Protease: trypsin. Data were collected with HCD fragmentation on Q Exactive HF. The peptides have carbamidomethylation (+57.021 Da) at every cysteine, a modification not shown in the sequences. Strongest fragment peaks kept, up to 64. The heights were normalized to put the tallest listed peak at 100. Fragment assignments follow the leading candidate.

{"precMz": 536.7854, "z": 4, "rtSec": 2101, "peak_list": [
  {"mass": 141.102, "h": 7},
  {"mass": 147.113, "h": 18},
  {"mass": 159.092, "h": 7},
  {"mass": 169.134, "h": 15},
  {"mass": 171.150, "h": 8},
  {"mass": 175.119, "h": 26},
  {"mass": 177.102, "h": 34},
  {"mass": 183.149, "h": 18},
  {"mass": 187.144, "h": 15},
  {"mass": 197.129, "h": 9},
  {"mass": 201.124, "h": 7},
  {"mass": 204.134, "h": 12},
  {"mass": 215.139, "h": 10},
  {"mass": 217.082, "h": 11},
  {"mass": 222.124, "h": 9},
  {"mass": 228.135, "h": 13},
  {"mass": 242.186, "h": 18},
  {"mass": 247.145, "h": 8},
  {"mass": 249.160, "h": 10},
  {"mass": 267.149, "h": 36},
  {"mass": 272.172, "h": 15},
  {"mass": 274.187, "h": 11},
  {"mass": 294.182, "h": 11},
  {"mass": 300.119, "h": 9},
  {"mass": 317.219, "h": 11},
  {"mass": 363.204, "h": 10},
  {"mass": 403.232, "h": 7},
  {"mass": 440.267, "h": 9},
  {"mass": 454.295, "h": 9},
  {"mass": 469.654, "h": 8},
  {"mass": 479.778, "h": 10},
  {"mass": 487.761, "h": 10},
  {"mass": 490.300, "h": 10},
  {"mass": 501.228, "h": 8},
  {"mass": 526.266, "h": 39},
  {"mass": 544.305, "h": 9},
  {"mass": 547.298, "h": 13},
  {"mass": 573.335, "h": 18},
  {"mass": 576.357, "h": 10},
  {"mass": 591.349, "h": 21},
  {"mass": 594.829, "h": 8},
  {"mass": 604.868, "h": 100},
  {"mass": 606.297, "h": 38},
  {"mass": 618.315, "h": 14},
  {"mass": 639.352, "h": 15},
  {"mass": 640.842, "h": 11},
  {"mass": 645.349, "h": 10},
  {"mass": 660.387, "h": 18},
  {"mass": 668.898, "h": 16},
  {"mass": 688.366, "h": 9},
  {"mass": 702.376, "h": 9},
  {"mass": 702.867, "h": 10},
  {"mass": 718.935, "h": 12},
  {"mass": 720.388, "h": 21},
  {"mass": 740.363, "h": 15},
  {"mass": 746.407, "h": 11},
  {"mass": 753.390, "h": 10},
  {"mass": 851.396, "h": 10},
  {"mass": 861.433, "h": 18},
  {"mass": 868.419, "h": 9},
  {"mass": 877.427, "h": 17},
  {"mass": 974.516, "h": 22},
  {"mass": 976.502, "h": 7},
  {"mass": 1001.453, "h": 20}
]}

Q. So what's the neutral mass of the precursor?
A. The calculation (m/z − 1.00728) × 4 returns 2143.112 Da.

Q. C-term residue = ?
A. Lysine, written K.

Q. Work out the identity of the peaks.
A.
ion	m/z
y1	147.113
y2	204.134
y3	317.219
y6	618.315
y7	746.407
y8	861.433
y9	974.516
y9 2+	487.761
y10 2+	544.305
y11 2+	594.829
y12 2+	645.349
y13 2+	702.867
y14 2+	753.390
b3	363.204
b4	526.266
b5	639.352

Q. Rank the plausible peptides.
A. KAYYITDTTILDKADDLGK
Probability correct: 99%

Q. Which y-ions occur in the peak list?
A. y1, y2, y3, y6, y7, y8, y9, y10, y11, y12, y13 and y14.

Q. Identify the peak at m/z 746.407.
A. Assignment for m/z 746.407: y7, i.e. the last 7 residues (KADDLGK), charge 1+.

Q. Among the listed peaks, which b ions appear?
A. b3, b4 and b5.

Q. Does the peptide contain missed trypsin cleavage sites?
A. Missed sites: 2, after K1 and K13.